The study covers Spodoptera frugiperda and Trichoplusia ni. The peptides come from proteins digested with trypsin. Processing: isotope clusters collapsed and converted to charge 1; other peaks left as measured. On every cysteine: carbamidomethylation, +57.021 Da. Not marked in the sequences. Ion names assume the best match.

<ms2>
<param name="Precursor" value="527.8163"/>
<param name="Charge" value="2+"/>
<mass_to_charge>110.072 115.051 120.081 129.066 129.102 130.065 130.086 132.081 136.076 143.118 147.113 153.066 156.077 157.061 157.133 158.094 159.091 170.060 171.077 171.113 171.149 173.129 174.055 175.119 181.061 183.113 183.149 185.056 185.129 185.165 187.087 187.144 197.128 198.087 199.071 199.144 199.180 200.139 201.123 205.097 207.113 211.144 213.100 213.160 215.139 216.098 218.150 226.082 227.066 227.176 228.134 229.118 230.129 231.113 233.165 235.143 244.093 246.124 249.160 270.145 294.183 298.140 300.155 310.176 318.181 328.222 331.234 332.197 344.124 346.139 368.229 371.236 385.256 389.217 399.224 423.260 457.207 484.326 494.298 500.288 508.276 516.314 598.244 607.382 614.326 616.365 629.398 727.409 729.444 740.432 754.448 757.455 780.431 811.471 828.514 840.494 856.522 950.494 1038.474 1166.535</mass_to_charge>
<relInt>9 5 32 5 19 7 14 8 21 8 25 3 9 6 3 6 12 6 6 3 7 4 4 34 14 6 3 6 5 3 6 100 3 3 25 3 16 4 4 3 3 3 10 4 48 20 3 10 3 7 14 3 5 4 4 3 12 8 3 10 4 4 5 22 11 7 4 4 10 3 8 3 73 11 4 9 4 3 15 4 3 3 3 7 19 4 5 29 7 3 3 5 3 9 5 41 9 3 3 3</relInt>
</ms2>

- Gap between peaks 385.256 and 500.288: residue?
  Gap of 115.032 observed, consistent with residue mass 115.027 for aspartate (D).

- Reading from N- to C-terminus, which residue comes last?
  That is arginine (R).

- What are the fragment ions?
  175.119: y1 | 385.256: y3 | 500.288: y4 | 614.326: y5 | 727.409: y6 | 840.494: y7 | 215.139: b2 | 328.222: b3 | 158.094: y1-NH3 | 368.229: y3-NH3 | 197.128: b2-H2O | 187.144: a2

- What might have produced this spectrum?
  TLLLNDPLR 0.99